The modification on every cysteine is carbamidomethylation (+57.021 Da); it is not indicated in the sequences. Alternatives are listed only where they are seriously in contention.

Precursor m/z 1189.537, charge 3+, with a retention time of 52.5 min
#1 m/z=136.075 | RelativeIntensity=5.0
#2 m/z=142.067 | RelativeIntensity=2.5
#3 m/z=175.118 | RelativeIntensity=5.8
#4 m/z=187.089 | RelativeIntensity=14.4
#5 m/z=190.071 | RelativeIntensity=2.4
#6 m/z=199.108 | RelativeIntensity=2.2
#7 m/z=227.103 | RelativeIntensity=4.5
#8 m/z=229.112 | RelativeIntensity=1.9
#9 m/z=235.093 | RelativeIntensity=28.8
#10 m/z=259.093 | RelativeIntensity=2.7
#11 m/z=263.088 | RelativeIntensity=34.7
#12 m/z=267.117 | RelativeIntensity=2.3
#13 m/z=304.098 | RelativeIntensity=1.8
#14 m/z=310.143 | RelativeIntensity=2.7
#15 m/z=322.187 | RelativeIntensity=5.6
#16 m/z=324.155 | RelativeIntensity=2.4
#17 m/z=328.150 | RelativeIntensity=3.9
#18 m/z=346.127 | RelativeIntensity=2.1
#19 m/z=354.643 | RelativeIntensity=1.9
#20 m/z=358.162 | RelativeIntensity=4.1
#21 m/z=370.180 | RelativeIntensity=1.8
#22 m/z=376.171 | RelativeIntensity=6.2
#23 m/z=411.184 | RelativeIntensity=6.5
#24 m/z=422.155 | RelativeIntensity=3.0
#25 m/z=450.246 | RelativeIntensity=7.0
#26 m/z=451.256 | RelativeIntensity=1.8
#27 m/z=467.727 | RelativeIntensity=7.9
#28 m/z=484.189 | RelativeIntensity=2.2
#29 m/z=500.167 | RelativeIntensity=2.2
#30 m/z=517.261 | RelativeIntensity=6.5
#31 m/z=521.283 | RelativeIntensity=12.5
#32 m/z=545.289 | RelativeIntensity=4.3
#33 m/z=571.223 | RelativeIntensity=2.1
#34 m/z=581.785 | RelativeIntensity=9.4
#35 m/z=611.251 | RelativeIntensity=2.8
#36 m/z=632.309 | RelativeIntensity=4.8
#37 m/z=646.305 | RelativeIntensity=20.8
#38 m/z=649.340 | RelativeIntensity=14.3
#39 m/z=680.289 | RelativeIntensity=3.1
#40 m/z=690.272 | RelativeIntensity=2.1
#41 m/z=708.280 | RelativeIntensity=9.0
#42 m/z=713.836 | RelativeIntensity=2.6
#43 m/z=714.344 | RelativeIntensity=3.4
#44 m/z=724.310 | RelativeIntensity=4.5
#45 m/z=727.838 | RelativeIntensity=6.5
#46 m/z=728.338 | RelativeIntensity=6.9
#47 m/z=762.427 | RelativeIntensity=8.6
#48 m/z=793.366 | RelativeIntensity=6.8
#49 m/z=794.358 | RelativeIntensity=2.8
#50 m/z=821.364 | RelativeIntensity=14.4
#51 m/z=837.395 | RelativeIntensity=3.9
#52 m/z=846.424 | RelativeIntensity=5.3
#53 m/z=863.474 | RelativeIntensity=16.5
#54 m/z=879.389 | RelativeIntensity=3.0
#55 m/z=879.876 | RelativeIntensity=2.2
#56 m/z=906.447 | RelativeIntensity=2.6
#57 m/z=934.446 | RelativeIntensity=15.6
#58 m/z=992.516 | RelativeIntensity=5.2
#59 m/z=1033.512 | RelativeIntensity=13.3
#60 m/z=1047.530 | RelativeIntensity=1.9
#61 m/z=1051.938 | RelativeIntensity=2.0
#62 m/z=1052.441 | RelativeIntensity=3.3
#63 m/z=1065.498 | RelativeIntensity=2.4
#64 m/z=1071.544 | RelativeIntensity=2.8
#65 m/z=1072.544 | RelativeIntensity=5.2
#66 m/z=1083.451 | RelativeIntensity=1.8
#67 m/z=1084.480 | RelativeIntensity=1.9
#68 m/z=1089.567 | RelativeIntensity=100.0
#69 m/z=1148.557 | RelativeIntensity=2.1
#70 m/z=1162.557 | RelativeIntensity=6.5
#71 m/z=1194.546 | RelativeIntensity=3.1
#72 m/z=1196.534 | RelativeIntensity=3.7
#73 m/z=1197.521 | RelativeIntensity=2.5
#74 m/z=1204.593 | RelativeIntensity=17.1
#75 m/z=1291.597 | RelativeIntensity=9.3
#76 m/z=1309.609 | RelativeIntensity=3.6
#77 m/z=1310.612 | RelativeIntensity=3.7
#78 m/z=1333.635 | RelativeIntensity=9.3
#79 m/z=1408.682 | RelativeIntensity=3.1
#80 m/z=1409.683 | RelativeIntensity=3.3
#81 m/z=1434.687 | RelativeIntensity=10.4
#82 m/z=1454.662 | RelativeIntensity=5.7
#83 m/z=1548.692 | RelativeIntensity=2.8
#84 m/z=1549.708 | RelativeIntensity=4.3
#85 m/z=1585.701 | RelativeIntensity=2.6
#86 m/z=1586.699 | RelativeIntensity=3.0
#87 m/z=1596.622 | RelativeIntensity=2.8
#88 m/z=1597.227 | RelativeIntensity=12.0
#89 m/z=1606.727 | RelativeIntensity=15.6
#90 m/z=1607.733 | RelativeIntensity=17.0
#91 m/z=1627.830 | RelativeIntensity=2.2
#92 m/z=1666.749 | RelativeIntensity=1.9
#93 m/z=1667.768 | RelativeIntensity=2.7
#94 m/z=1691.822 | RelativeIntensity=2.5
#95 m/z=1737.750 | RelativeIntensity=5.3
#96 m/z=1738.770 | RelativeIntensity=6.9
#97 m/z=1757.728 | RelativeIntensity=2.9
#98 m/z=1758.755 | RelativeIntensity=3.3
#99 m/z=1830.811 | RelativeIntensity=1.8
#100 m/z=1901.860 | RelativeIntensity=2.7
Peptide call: MMLPPECSHLLVEEYMGDTEDPETLQAQFR - 99%
Molecular formula: C153H236N38O52S4 | Theoretical neutral mass: 3565.5874 Da | Bond coverage: 21 of 29 | Taxon: Mus musculus | Precursor neutral mass: 3565.589 Da
Peak identities: immonium Y = 136.075, y1 = 175.118, internal PE-CO = 199.108, internal PE = 227.103, a2 = 235.093, internal EE = 259.093, b2 = 263.088, internal MGD = 304.098, y2 = 322.187, internal PPE = 324.155, internal PET = 328.150, internal DTE = 346.127, b3-H2O = 358.162, b3 = 376.171, internal EEY = 422.155, y3 = 450.246, internal PPEC = 484.189, y4 = 521.283, y9++ = 545.289, y5-NH3 = 632.309, b11-H2O++ = 646.305, y5 = 649.340, internal PPECSH = 708.280, internal PECSHL = 724.310, y6 = 762.427, y7 = 863.474, y8 = 992.516, y9-H2O = 1071.544, y9-NH3 = 1072.544, b9 = 1083.451, y9 = 1089.567, b10 = 1196.534, y10 = 1204.593, b11-H2O = 1291.597, b11 = 1309.609, b11 13C = 1310.612, y11 = 1333.635, b12 = 1408.682, b12 13C = 1409.683, y12 = 1434.687, y13 = 1549.708, y14 = 1606.727, y14 13C = 1607.733, b14 = 1666.749

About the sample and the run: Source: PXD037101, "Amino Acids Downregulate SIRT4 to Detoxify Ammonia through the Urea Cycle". Sample source (organism): Mus musculus. The sample was digested using trypsin. Mass spectrometer: Orbitrap Fusion Lumos. Fragmentation method: HCD.